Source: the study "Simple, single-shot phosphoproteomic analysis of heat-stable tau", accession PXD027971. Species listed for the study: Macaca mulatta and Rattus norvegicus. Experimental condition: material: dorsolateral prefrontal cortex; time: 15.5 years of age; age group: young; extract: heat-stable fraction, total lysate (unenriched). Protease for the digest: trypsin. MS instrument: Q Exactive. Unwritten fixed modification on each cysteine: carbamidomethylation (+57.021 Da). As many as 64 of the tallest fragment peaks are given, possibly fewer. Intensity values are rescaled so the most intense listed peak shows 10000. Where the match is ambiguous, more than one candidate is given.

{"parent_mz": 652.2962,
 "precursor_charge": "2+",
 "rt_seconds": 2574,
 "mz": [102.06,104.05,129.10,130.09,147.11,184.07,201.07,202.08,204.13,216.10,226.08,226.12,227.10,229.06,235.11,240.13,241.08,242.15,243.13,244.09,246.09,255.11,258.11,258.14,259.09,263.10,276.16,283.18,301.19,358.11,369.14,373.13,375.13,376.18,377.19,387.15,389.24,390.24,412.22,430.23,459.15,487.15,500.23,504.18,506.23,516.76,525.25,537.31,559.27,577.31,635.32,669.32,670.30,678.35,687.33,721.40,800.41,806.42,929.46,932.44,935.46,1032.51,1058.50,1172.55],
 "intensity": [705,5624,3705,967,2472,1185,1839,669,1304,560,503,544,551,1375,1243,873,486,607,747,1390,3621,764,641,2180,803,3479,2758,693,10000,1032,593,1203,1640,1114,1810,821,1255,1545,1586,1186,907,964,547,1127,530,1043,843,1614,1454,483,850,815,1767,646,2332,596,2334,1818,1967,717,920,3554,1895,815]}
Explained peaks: 102.06 -> imm E; 104.05 -> imm M; 129.10 -> y1-H2O; 130.09 -> y1-NH3; 147.11 -> y1; 204.13 -> y2; 216.10 -> NE-CO internal; 226.08 -> NE-H2O internal; 227.10 -> EP internal; 229.06 -> b2-NH3; 241.08 -> EE-H2O internal; 242.15 -> IQ internal; 243.13 -> EI internal; 244.09 -> NE internal; 246.09 -> b2; 258.11 -> QE internal; 259.09 -> EE internal; 283.18 -> y3-H2O; 301.19 -> y3; 358.11 -> b3-NH3; 369.14 -> QEE-H2O internal; 373.13 -> NEE internal; 375.13 -> b3; 387.15 -> QEE internal; 412.22 -> y4-H2O; 430.23 -> y4; 487.15 -> b4-NH3; 500.23 -> EEIQ internal; 504.18 -> b4; 559.27 -> y5; 669.32 -> y6-H2O; 670.30 -> y6-NH3; 687.33 -> y6; 800.41 -> y7; 929.46 -> y8; 1058.50 -> y9; 1172.55 -> y10
First choice: MNEEIQEEPGK, almost certain, 99%
Chemical formula: C53H86N14O22S; Precursor mass error: +1.3 ppm; Intensity explained: 63%; Backbone bonds with an ion: 10 of 10